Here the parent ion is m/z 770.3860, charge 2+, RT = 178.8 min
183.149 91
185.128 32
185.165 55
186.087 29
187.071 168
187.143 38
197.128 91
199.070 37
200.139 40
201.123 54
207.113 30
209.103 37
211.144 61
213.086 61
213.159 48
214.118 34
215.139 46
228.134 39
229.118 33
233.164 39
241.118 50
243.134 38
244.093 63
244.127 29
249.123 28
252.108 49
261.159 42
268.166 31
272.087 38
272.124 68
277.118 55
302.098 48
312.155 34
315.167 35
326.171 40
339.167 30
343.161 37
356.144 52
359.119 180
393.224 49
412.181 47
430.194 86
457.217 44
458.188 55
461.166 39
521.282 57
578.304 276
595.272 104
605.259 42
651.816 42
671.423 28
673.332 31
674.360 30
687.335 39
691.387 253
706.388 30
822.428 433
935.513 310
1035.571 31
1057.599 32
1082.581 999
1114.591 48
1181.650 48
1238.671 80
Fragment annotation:
| m/z | ion |
|---|---|
| 393.22 | y3+ |
| 521.28 | y4+ |
| 578.30 | y5+ |
| 691.39 | y6+ |
| 822.43 | y7+ |
| 935.51 | y8+ |
| 1082.58 | y9+ |
| 1181.65 | y10+ |
| 1238.67 | y11+ |
| 187.07 | b2+ |
| 302.10 | b3+ |
| 359.12 | b4+ |
| 458.19 | b5+ |
| 605.26 | b6+ |
| 674.36 | y6-NH3+ |
| 430.19 | a5+ |
| 186.09 | internal GQ |
| 233.16 | internal FL-CO |
| 244.09 | internal ADG |
| 261.16 | internal FL |
| 272.12 | internal DGV |
| 343.16 | internal ADGV |
Possible sequences:
#1 DADGVFLMLGQFAR [very high, 99%]
Molecular formula: C69H106N18O20S | Monoisotopic mass: 1538.7551 Da | Bond coverage: 10 of 13 | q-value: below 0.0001 | Order taken from the database: D1-A2, F12-R14

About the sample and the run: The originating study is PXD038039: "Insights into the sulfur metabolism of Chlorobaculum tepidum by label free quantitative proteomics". Origin (species): Chlorobaculum tepidum TLS. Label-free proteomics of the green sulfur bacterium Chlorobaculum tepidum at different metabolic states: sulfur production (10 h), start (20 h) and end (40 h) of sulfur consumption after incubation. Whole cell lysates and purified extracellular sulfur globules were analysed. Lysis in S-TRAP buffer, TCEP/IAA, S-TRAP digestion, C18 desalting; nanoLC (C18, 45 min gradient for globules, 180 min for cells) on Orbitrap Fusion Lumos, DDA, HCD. Conditions of this sample: material: whole cell lysate; time: 40 hours post incubation. The digestion used trypsin. Fragmentation technique: HCD.